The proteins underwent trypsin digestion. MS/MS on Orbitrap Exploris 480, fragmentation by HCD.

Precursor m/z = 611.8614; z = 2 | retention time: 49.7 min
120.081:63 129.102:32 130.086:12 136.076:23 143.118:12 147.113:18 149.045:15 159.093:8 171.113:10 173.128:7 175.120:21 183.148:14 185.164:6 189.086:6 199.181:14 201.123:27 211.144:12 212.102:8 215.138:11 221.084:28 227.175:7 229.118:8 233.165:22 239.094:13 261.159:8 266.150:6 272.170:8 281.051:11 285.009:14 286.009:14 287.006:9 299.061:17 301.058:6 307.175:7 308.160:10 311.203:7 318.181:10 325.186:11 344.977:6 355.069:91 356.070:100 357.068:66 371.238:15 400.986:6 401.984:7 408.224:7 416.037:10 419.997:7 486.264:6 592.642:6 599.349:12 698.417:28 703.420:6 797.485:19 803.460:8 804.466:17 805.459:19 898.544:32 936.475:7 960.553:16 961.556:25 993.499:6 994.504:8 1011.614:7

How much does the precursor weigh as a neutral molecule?
The neutral mass is 1221.708 Da, from (m/z − 1.00728) × 2.

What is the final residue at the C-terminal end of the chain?
That is arginine (R).

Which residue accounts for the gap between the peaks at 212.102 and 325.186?
The separation is 113.084, consistent with leucine or isoleucine (L/I) at residue mass 113.084.

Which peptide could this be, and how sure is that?
NPLTVVLDVPR (0.99)

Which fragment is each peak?
175.120 y1+; 272.170 y2+; 371.238 y3+; 486.264 y4+; 599.349 y5+; 698.417 y6+; 797.485 y7+; 1011.614 y9+; 212.102 b2+; 325.186 b3+; 307.175 b3-H2O+; 308.160 b3-NH3+; 408.224 b4-H2O+

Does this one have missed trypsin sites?
No.

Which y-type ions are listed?
y1, y2, y3, y4, y5, y6, y7 and y9.